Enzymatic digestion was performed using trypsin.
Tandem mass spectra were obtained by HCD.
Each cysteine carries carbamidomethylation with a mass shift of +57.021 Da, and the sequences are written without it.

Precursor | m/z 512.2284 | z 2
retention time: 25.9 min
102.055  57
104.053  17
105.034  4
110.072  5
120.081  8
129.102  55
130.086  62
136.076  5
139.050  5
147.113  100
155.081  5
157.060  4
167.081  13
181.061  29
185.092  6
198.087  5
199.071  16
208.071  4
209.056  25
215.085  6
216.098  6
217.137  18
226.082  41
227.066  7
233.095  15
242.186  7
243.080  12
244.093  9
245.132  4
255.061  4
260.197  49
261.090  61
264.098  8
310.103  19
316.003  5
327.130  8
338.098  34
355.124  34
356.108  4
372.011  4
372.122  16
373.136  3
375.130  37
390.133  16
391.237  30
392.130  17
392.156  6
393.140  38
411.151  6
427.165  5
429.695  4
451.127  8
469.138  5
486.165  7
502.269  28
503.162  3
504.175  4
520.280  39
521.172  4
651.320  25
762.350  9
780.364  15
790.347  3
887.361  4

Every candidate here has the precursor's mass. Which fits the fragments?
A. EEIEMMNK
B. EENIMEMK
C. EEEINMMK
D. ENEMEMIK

ENEMEMIK, option D.

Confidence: very strong
What each peak is: 147.113 -> y1; 130.086 -> y1-NH3; 261.090 -> int(EM); 102.055 -> a1; 129.102 -> y1-H2O; 260.197 -> y2; 226.082 -> b2-H2O; 520.280 -> y4; 355.124 -> b3-H2O; 391.237 -> y3; 502.269 -> y4-H2O; 651.320 -> y5; 217.137 -> int(MI-CO); 392.130 -> int(MEM); 104.053 -> imm. M; 372.122 -> int(EME-H2O); 390.133 -> int(EME); 780.364 -> y6; 233.095 -> int(EM-CO); 243.080 -> int(EM-H2O); 244.093 -> b2; 762.350 -> y6-H2O; 242.186 -> y2-H2O; 486.165 -> b4-H2O; 227.066 -> b2-NH3; 216.098 -> a2; 245.132 -> int(MI); 521.172 -> int(EMEM); 356.108 -> b3-NH3; 504.175 -> b4; 373.136 -> b3